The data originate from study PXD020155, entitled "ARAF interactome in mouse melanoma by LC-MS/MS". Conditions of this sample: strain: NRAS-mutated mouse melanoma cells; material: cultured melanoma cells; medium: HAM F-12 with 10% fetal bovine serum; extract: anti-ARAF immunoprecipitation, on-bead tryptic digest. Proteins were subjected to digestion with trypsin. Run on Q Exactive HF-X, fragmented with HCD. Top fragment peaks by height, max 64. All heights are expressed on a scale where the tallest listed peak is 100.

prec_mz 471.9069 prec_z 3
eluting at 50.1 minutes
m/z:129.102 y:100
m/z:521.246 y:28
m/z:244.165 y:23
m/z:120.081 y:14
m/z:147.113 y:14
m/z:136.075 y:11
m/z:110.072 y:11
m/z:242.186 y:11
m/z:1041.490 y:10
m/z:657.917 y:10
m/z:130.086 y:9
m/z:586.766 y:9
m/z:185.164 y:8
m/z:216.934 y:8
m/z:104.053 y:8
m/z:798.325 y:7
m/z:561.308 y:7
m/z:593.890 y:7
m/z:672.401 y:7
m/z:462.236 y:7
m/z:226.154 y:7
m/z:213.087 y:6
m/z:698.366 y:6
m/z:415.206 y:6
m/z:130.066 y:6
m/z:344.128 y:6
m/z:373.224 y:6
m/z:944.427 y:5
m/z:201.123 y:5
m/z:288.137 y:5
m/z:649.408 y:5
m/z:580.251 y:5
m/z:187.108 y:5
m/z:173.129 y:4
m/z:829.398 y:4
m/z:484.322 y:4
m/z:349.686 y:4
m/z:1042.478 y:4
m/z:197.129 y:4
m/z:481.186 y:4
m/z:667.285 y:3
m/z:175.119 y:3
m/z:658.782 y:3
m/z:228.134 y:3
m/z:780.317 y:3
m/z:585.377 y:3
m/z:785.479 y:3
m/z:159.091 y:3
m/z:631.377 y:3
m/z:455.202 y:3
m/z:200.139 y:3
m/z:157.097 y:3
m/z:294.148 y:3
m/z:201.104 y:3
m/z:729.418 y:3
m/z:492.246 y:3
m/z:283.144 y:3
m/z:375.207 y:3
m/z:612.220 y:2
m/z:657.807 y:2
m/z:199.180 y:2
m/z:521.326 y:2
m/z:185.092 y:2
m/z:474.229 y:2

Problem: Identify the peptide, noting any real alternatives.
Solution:
* LKMPDMHVSMPK [almost certain]

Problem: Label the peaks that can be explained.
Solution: y1 147.113, y2 244.165, y3 375.207, y4 462.236, y5 561.308, y6 698.366, y6^2 349.686, y7 829.398, y7^2 415.206, y8 944.427, y9 1041.490, y9^2 521.246, y10^2 586.766, b2 242.186, b3 373.224, y1-H2O 129.102, y1-NH3 130.086, y2-H2O 226.154, internal MPD 344.128, internal PDMH 481.186, internal PDMHV 580.251, internal PDMHVS 667.285, imm(M) 104.053, imm(H) 110.072